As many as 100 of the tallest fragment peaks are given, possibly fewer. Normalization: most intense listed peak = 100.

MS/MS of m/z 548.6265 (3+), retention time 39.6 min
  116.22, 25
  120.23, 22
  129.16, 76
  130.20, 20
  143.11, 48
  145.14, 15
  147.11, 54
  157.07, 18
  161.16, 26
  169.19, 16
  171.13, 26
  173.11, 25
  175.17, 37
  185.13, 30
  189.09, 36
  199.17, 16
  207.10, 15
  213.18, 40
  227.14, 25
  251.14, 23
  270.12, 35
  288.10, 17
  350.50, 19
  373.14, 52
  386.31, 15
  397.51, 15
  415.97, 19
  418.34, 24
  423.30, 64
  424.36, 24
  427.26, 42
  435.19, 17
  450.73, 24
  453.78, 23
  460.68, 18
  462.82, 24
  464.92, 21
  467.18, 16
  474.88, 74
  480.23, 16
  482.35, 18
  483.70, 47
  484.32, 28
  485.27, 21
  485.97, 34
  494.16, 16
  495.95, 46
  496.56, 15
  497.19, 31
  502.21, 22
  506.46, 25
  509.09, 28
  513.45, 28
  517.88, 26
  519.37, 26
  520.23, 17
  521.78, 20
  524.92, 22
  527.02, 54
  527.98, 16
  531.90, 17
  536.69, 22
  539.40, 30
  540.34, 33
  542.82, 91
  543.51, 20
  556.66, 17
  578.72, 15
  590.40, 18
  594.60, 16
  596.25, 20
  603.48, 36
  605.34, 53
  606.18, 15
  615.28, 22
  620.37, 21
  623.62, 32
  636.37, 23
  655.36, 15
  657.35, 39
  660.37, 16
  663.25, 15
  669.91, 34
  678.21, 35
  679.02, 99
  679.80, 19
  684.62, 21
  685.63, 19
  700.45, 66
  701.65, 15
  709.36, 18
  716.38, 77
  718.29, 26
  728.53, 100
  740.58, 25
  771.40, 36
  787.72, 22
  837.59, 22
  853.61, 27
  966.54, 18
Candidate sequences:
1. STVFKDLHTIEPEK, probability 99%
PTMs: none; Precursor mass error: +0.6 ppm; Share of listed intensity explained: 30%; Bonds covered: 10 of 13; Observed mass: 1642.858 Da
Peak labels: 147.11 y1, 373.14 y3, 502.21 y4, 615.28 y5, 716.38 y6, 427.26 y7²⁺, 966.54 y8, 483.70 y8²⁺, 605.34 y10²⁺, 679.02 y11²⁺, 728.53 y12²⁺, 485.97 y12³⁺, 189.09 b2, 288.10 b3, 435.19 b4, 464.92 b8²⁺, 636.37 b11²⁺, 270.12 b3-H2O, 660.37 b6-H2O, 542.82 prec-H2O³⁺

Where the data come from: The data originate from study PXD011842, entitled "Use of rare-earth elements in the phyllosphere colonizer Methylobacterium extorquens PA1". The sample was taken from Methylorubrum extorquens PA1. Experimental condition: strain: PA1; material: bacterial cells. Proteins were proteolysed with trypsin. Setup: Orbitrap Fusion, HCD. Fragment masses are of low resolution, good to about 0.5 m/z.